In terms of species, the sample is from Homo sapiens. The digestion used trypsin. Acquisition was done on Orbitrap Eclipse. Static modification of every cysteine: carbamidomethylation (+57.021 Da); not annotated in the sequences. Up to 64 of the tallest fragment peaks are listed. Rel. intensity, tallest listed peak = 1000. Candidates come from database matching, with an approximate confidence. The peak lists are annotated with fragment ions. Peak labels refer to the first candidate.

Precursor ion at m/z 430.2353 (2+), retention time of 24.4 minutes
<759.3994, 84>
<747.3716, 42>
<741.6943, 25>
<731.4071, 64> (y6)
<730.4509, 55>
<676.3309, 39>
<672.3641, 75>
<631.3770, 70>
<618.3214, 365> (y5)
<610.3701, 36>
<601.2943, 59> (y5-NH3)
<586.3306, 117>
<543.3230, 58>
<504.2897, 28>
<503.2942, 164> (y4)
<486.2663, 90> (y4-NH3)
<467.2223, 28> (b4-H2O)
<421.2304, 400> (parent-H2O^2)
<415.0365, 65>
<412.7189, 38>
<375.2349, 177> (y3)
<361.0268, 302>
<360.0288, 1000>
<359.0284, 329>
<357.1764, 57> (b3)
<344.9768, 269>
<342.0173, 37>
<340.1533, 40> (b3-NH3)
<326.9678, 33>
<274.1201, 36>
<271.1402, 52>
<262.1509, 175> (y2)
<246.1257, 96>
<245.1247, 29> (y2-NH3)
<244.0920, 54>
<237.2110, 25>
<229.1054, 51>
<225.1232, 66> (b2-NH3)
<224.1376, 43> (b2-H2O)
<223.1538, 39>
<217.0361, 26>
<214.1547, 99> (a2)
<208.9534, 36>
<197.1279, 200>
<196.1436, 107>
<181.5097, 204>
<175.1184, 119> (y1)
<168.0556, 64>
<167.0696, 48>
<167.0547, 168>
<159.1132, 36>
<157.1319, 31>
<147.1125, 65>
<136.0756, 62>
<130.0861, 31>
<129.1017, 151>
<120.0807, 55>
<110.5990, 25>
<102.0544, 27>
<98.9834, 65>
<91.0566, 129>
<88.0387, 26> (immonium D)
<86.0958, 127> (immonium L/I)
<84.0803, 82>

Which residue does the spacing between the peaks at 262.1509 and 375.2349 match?
The residue matching the gap of 113.0840 is leucine or isoleucine (L/I), residue mass 113.0841.

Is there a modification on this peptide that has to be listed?
No.

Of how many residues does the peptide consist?
Residues: 7.

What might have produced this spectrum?
- QLDQLSR - 0.99